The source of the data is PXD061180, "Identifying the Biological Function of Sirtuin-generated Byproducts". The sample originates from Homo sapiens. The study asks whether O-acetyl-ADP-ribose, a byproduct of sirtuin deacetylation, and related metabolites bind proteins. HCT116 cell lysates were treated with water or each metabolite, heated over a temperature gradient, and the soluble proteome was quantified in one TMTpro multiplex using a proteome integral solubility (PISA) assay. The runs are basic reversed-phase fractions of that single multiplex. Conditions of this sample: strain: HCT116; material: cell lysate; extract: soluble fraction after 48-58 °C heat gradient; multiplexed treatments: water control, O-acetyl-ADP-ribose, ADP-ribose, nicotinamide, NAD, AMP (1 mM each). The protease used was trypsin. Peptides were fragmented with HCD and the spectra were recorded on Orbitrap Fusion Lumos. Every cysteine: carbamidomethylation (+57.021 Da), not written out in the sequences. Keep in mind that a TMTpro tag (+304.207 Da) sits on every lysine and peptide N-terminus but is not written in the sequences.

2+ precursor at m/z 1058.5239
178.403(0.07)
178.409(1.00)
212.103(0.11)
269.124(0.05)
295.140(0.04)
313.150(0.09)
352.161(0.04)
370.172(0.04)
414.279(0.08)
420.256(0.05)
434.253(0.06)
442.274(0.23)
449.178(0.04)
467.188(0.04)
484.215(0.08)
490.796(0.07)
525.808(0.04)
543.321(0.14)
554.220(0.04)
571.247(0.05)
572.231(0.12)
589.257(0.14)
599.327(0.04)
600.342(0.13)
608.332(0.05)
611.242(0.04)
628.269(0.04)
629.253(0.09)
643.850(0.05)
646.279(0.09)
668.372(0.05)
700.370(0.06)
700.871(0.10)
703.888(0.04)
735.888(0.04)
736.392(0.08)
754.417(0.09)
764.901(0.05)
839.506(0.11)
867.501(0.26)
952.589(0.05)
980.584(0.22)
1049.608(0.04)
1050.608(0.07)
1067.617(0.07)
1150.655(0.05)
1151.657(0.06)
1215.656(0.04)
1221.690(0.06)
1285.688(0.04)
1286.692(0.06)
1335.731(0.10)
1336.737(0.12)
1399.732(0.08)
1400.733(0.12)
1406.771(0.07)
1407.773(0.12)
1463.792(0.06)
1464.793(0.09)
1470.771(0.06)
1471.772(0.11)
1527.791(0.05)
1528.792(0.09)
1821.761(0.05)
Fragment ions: 867.501 b6 | 442.274 b1 | 980.584 b7 | 589.257 y6 | 543.321 b2 | 600.342 b3 | 1336.737 b11-64 iso1 | 1407.773 b12-64 iso1 | 1400.733 b11 iso1 | 572.231 y6-17 | 212.103 internal-GPG | 839.506 a6 | 1335.731 b11-64 | 700.871 b11(2+) iso1 | 629.253 y7-17 | 646.279 y7 | 754.417 b5 | 313.150 internal-PNT | 1464.793 b13-64 iso1 | 484.215 internal-PNTNG | 1399.732 b11 | 414.279 a1 | 1406.771 b12-64 | 1067.617 b8 | 1151.657 b9-64 iso1 | 700.370 b11(2+) | 1463.792 b13-64 | 1286.692 b10 iso1 | 1470.771 b12 | 1221.690 b10-64 | 571.247 y6-18 | 1527.791 b13 | 269.124 internal-GPN | 952.589 a7 | 1150.655 b9-64 | 735.888 b12(2+) | 1285.688 b10 | 1049.608 b8-18 | 295.140 internal-PNT-18 | 628.269 y7-18 | 370.172 internal-GPNT
Ranking:
* HTGPGILSM(ox)ANAGPNTNGS | 99%
Modified residues: oxidation on M9; Calculated monoisotopic mass: 2115.0340 Da; Error: -0.3 ppm; Share of listed intensity explained: 63%; Organism: Homo sapiens; Precursor neutral mass: 2115.033 Da